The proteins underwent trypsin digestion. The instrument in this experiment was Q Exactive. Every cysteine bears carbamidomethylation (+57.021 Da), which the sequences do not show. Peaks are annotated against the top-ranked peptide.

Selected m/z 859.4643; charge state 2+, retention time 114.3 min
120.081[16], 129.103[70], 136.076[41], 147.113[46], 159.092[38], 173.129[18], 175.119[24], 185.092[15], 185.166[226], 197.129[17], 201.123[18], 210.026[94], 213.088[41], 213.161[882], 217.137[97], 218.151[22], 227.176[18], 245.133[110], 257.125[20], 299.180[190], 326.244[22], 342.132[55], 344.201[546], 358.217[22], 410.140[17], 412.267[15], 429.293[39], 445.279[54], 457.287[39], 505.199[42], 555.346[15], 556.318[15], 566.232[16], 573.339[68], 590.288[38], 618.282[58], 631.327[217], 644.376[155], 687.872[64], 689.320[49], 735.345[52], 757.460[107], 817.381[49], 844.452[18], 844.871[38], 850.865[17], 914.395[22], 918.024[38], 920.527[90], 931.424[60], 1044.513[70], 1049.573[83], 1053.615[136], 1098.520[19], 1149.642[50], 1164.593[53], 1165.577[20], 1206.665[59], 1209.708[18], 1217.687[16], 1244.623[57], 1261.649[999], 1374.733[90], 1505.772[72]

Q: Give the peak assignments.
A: 147.11 (y1); 218.15 (y2); 445.28 (y4); 573.34 (y5); 644.38 (y6); 757.46 (y7); 920.53 (y8); 1049.57 (y9); 1164.59 (y10); 1261.65 (y11); 631.33 (y11(2+)); 1374.73 (y12); 687.87 (y12(2+)); 1505.77 (y13); 213.16 (b2); 344.20 (b3); 457.29 (b4); 129.10 (y1-H2O); 201.12 (y2-NH3); 556.32 (y5-NH3); 1244.62 (y11-NH3); 185.17 (a2); 429.29 (a4); 185.09 (internal PD-CO); 213.09 (internal PD); 217.14 (internal LM-CO); 245.13 (internal LM); 342.13 (internal PDE); 358.22 (internal LML); 505.20 (internal PDEY); 618.28 (internal PDEYL); 689.32 (internal PDEYLA); 136.08 (imm. Y)

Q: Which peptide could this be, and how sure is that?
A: VLMLPDEYLAQNIAK 99%
Probably co-isolated: DMYVGVPVVIGAGGVER, 2+, precursor 859.45. Ions: 175.12 (y1); 410.14 (b3); 566.23 (b5); 1053.62 (y11); 1209.71 (y13)